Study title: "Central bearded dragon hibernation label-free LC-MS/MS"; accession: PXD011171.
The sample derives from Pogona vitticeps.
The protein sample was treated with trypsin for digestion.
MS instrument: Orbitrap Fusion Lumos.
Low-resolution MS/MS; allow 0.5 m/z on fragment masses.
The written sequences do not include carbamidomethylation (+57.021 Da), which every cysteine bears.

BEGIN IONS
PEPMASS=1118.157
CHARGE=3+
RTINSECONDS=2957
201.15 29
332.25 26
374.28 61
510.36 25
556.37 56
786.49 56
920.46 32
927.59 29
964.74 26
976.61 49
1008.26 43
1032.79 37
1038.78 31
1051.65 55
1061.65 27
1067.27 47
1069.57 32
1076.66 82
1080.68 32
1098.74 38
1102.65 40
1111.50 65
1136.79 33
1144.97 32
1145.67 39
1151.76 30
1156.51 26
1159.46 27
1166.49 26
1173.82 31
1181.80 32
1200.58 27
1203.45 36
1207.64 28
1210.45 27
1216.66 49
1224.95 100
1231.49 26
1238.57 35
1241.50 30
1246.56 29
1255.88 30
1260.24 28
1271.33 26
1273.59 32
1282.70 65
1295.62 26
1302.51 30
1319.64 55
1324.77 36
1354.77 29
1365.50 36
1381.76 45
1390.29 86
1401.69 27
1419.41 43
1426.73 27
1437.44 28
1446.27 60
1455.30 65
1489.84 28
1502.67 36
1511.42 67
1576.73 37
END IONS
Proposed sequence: SLMLENTDCHSIYEESPERCDTPVDAQR
How sure: 90%
Share of listed intensity explained: 35%
Cleavages seen: 12 of 27
Taxon: Pogona vitticeps
Fragment matches: b2 at 201.15, b3 at 332.25, y3 at 374.28, y7 at 786.49, y16^2+ at 976.61, y17^2+ at 1032.79, y26^3+ at 1051.65, y9 at 1061.65, y18^2+ at 1076.66, y19^2+ at 1144.97, y10-NH3 at 1200.58, y20^2+ at 1224.95, y21^2+ at 1282.70, y23^2+ at 1390.29, b12 at 1401.69, y12-NH3 at 1426.73, y25^2+ at 1511.42, y26^2+ at 1576.73